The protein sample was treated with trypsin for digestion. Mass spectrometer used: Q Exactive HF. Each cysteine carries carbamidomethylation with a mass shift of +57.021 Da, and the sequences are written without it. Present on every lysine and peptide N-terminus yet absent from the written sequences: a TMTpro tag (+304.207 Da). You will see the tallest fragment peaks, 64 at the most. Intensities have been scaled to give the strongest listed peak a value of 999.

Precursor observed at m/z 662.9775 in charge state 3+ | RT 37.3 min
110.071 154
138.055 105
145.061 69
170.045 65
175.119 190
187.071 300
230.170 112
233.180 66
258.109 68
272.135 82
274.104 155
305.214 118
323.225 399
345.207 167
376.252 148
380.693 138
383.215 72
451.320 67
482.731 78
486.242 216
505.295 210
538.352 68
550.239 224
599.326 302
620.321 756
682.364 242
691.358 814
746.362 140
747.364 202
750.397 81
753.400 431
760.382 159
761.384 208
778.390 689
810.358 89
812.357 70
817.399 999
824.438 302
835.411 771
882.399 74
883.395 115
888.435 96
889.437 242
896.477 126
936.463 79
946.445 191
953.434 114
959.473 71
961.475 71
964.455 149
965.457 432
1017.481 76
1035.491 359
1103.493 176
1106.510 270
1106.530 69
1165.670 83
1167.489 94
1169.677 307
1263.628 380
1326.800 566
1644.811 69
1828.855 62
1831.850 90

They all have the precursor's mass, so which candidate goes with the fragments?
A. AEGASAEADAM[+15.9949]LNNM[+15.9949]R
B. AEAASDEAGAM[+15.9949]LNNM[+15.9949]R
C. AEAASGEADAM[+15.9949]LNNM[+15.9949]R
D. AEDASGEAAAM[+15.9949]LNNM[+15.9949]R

Choice D (AEDASGEAAAM[+15.9949]LNNM[+15.9949]R).

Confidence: 99%
Peak assignments: y1 (175.119) | y4 (550.239) | y6 (810.358) | b1 (376.252) | b2 (505.295) | b3 (620.321) | b4 (691.358) | b5 (778.390) | b6 (835.411) | b7 (964.455) | b8 (1035.491) | b9 (1106.530) | y4-CH4SO (486.242) | y5-CH4SO (599.326) | y6-CH4SO (746.362) | y8-CH4SO (888.435) | y9-CH4SO (959.473) | b5-H2O (760.382) | b6-H2O (817.399) | b7-H2O (946.445) | b8-H2O (1017.481) | a5 (750.397) | a7 (936.463) | internal SG (145.061) | internal DA (187.071) | internal GEA (258.109) | internal DAS (274.104) | tag ion (305.214)